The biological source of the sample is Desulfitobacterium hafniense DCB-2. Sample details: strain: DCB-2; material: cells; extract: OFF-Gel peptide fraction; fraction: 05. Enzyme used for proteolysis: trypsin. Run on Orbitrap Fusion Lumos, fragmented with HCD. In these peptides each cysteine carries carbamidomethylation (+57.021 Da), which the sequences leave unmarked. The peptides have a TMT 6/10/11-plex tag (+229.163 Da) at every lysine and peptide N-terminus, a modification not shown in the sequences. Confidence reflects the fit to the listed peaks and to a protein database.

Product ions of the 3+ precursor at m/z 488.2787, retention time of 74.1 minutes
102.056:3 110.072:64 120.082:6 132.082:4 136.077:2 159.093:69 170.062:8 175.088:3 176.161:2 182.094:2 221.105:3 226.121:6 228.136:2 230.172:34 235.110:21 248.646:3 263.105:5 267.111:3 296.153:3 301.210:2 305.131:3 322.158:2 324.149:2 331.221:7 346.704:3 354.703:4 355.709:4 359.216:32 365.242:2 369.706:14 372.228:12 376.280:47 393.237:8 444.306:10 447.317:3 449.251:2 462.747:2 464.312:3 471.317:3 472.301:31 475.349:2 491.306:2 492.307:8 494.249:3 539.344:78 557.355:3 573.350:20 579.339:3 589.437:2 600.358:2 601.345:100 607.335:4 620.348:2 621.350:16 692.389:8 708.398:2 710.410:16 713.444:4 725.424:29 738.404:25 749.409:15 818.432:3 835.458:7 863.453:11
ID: EIEHWYK
Confidence: 99%
Could also be: none in contention
Modified residues: only the fixed ones
Elemental formula: C64[13C]8H105N13[15N]2O17
Calculated mass: 1461.8022 Da
Precursor mass error: +8.2 ppm
Matched intensity: 74%
Backbone bonds with an ion: 6 of 6
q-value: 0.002
Ion assignments:
ion	m/z
y1 +K	376.280
y2 +Y	539.344
y3 +W	725.424
b1 +E	359.216
b2 +I	472.301
b3 +E	601.345
b4 +H	738.404
b4^2	369.706
b5^2 +W	462.747
y3-NH3	708.398
y3-NH3^2	354.703
a1	331.221
a2	444.306
a3	573.350
a4	710.410
int EH	267.111
int HW-CO	296.153
int HW	324.149
imm. E	102.056
imm. H	110.072
imm. Y	136.077
imm. W	159.093
cleaved tag	230.172